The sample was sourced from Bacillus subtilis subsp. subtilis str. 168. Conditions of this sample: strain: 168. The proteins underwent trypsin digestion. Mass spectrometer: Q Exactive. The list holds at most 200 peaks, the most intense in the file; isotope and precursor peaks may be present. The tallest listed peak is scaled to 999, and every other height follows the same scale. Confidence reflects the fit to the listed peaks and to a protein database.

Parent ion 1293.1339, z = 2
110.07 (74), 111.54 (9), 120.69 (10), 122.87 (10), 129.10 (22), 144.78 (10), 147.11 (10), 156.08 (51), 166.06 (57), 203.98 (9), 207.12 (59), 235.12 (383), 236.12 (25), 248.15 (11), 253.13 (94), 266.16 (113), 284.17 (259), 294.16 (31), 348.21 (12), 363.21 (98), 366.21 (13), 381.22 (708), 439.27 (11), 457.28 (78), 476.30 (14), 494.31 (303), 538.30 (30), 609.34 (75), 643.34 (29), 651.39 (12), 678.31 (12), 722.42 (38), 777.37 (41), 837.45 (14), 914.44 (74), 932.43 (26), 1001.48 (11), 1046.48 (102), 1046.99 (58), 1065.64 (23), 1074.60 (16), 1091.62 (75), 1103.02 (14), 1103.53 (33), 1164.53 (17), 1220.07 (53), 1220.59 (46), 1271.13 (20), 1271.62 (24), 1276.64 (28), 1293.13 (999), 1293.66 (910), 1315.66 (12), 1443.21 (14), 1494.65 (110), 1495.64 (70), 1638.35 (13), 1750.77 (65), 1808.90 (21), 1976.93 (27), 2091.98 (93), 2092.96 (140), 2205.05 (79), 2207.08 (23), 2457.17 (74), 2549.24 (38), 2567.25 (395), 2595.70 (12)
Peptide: RGMMTTVHSYTNDQQILDLPHK, confident
Modified residues: none | Monoisotopic mass: 2584.2526 Da | Precursor mass error: +0.2 ppm | Explained intensity: 62% | Bonds covered: 13 of 21 | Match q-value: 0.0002 | Source protein: Glyceraldehyde-3-phosphate dehydrogenase 1 (gapA, P09124) | Precursor neutral mass: 2584.253 Da | Order not fixed by the main ion series: R1-T6, T11-D13
Labelled peaks: y1 = 147.11 | y2 = 284.17 | y3 = 381.22 | y4 = 494.31 | y5 = 609.34 | y6 = 722.42 | y9 = 1091.62 | y15 = 1808.90 | b6 = 678.31 | b7 = 777.37 | b8 = 914.44 | b9 = 1001.48 | b10 = 1164.53 | b13 = 1494.65 | b15 = 1750.77 | b16^2+ = 932.43 | b17 = 1976.93 | b18 = 2091.98 | b18^2+ = 1046.48 | b19 = 2205.05 | b19^2+ = 1103.02 | b21^2+ = 1220.07 | y1-H2O = 129.10 | y2-H2O = 266.16 | y3-H2O = 363.21 | y9-NH3 = 1074.60 | p^2+ = 1293.13 | internal PH-CO = 207.12 | internal PH = 235.12 | internal LPH = 348.21 | immonium H = 110.07 | internal PH isotope = 236.12